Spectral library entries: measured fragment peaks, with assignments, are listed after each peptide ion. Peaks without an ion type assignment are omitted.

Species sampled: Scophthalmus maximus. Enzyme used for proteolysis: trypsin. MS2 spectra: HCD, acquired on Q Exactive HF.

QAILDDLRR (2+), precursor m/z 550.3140
112.09 [3] imm. R-NH3
172.11 [6] a2
175.12 [20] y1
182.09 [5] b2-H2O
183.08 [2] b2-NH3
200.10 [13] b2
280.17 [9] y4 2+
295.18 [2] b3-H2O
296.16 [2] b3-NH3
313.19 [8] b3
394.22 [2] y6 2+
409.24 [2] b4-NH3
427.28 [3] y3-NH3
444.30 [9] y3
450.77 [5] y7 2+
486.29 [4] y8 2+
523.29 [4] b5-H2O
541.31 [52] precursor-H2O 2+
541.80 [100] precursor-NH3 2+
559.33 [9] y4
638.32 [2] b6-H2O
657.33 [8] y5-NH3
674.36 [4] y5
769.43 [2] y6-H2O
770.42 [9] y6-NH3
787.45 [6] y6
882.51 [2] y7-H2O
883.50 [5] y7-NH3
900.53 [4] y7
907.50 [2] b8-H2O
908.48 [2] b8-NH3
925.51 [5] b8
954.54 [2] y8-NH3
Confidence in the match: secure